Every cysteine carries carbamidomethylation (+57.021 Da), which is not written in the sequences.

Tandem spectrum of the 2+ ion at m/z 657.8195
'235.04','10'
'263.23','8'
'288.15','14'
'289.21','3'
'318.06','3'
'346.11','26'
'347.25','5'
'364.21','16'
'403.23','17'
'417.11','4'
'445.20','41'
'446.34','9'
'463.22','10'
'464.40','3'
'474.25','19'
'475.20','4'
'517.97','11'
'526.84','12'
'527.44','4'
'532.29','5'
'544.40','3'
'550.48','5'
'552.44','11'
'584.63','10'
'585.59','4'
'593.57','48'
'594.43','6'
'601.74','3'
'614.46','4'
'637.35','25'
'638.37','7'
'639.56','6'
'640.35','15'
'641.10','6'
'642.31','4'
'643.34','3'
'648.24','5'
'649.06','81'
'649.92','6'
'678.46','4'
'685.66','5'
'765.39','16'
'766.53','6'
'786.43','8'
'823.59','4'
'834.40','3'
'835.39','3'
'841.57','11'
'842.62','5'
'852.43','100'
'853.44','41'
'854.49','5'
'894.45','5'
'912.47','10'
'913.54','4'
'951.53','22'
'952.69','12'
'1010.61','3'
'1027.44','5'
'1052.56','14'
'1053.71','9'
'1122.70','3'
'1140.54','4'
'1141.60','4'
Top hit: DFTVSQYADLR
Confidence in the match: 0.99
Molecular formula: C58H87N15O20
Calculated mass: 1313.6252 Da
Precursor error: -0.6 ppm
Matched intensity: 74%
Cleavages seen: 9 of 10
Species: Thermaerobacillus caldiproteolyticus
Neutral mass: 1313.624 Da
Annotation:
  852.43 y7
  649.06 parent-H2O^2
  445.20 b4-H2O
  853.44 y7+i
  346.11 b3-H2O
  637.35 y5
  951.53 y8
  474.25 y4
  403.23 y3
  364.21 b3
  765.39 y6
  1052.56 y9
  288.15 y2
  526.84 y9^2
  952.69 y8+i
  517.97 y9-H2O^2
  463.22 b4
  912.47 b8
  235.04 a2
  446.34 b4-H2O+i
  1053.71 y9+i
  263.23 b2
  638.37 y5+i
  766.53 y6+i
  1027.44 b9
  894.45 b8-H2O
  532.29 b5-H2O
  475.20 y4+i
  913.54 b8+i
  1140.54 b10
  678.46 b6
  835.39 y7-NH3
  464.40 b4+i
  834.40 y7-H2O

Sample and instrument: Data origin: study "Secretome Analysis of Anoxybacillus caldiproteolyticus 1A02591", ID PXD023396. The sample is from Thermaerobacillus caldiproteolyticus. Culture supernatant after 12 h at 55°C in casein medium; proteins precipitated with TCA/acetone, denatured in guanidine-HCl, reduced, alkylated, trypsin digested, ZipTip C18 desalted; LC-MS/MS on LTQ Orbitrap Elite. Recorded for this sample: strain: 1A02591; material: culture supernatant (secretome); medium: casein medium (0.3% casein, 0.2% yeast extract, artificial seawater, pH 7.5); time: 12 h growth at 55°C; extract: TCA/acetone precipitated proteins, trypsin digest; genome: JAEILW000000000. The enzyme used for digestion was trypsin. Instrument = LTQ Orbitrap Elite; fragmentation = CID. Expect fragment mass errors of up to 0.5 m/z.